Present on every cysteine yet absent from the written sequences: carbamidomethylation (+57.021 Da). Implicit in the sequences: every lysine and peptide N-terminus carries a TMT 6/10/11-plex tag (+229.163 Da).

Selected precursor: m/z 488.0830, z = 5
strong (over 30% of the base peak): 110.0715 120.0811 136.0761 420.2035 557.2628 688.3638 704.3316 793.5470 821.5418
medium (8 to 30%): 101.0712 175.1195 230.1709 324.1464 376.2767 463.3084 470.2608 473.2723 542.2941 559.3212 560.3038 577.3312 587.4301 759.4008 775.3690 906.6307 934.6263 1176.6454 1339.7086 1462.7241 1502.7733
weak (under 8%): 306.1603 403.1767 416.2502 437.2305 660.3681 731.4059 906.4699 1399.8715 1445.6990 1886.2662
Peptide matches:
1) KPHIYYGSLEEKER (0.99)
PTMs: only the fixed ones; Calculated mass: 2435.3781 Da; Cleavages seen: 6 of 13; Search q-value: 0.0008; Taxon: Homo sapiens; Order not shown by the fragments: P2-H3, G7-E13
Annotation:
  110.0715 immonium H
  136.0761 immonium Y
  175.1195 y1
  230.1709 tag ion
  587.4301 b1
  793.5470 a3
  821.5418 b3
  906.6307 a4
  934.6263 b4
  1176.6454 y8
  1339.7086 y9
  1502.7733 y10

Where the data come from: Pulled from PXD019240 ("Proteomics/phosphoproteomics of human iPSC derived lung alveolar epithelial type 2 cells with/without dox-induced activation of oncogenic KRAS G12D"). The sample was sourced from Homo sapiens. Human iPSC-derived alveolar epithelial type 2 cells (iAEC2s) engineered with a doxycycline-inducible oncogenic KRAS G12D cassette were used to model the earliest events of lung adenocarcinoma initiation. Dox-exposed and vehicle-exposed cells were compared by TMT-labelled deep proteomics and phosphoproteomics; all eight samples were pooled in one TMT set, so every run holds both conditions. Recorded for this sample: strain: iPSC line with NKX2-1 GFP and SFTPC tdTomato reporters; material: iPSC-derived alveolar epithelial type 2 cells; genotype: doxycycline-inducible KRAS G12D in AAVS1; extract: whole proteome; tmt mix: doxycycline vs vehicle. Digested with trypsin. Run on Q Exactive HF-X. Processing: isotope clusters collapsed and converted to charge 1; other peaks left as measured.